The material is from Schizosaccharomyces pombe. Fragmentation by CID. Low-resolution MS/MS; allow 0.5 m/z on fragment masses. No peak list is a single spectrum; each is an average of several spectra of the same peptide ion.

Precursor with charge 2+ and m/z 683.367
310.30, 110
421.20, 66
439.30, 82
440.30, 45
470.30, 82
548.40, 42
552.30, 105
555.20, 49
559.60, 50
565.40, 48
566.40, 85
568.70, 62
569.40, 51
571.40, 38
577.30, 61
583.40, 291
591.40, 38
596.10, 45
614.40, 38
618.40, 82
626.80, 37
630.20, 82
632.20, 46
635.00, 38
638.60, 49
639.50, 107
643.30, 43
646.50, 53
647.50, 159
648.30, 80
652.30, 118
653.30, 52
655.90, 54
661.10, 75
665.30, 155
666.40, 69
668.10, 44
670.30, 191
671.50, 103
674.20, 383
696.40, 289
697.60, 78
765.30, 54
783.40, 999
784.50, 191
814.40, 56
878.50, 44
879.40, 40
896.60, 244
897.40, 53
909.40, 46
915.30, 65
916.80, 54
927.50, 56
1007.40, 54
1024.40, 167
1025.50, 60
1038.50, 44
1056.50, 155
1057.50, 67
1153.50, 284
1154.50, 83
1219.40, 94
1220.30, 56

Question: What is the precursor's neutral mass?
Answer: The expression (m/z − 1.00728) × 2 evaluates to 1364.719 Da.

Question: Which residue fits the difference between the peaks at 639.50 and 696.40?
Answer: gap=56.90; residue=glycine (G); residue mass=57.02

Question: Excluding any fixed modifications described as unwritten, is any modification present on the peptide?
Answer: None to report.

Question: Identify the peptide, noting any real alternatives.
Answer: LVEQISGSLEYK
Chance of being right: 0.99
Alternatives: none

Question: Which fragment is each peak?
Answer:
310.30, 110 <y2>
421.20, 66 <y3-H2O>
439.30, 82 <y3>
440.30, 45 <unassigned>
470.30, 82 <b4>
548.40, 42 <unassigned>
552.30, 105 <y4>
555.20, 49 <unassigned>
559.60, 50 <unassigned>
565.40, 48 <b5-H2O>
566.40, 85 <b5-NH3>
568.70, 62 <unassigned>
569.40, 51 <unassigned>
571.40, 38 <unassigned>
577.30, 61 <y10^2+>
583.40, 291 <b5>
591.40, 38 <unassigned>
596.10, 45 <unassigned>
614.40, 38 <unassigned>
618.40, 82 <unassigned>
626.80, 37 <y11^2+>
630.20, 82 <unassigned>
632.20, 46 <unassigned>
635.00, 38 <unassigned>
638.60, 49 <unassigned>
639.50, 107 <y5>
643.30, 43 <unassigned>
646.50, 53 <unassigned>
647.50, 159 <unassigned>
648.30, 80 <unassigned>
652.30, 118 <b6-H2O>
653.30, 52 <unassigned>
655.90, 54 <unassigned>
661.10, 75 <unassigned>
665.30, 155 <unassigned>
666.40, 69 <unassigned>
668.10, 44 <unassigned>
670.30, 191 <b6>
671.50, 103 <unassigned>
674.20, 383 <parent-H2O^2+>
696.40, 289 <y6>
697.60, 78 <y6 isotope>
765.30, 54 <unassigned>
783.40, 999 <y7>
784.50, 191 <y7 isotope>
814.40, 56 <b8>
878.50, 44 <y8-H2O>
879.40, 40 <unassigned>
896.60, 244 <y8>
897.40, 53 <y8 isotope>
909.40, 46 <b9-H2O>
915.30, 65 <unassigned>
916.80, 54 <unassigned>
927.50, 56 <b9>
1007.40, 54 <unassigned>
1024.40, 167 <y9>
1025.50, 60 <y9 isotope>
1038.50, 44 <b10-H2O>
1056.50, 155 <b10>
1057.50, 67 <b10 isotope>
1153.50, 284 <y10>
1154.50, 83 <y10 isotope>
1219.40, 94 <b11>
1220.30, 56 <b11 isotope>

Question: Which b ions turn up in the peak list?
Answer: b4, b5, b6, b8, b9, b10 and b11.

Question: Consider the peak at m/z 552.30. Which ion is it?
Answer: The ion y4 gives the peak at m/z 552.30; it corresponds to the last 4 residues (LEYK), charge 1+.

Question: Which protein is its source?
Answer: Structural maintenance of chromosomes protein 1 (psm1, O94383), residues 164 to 175.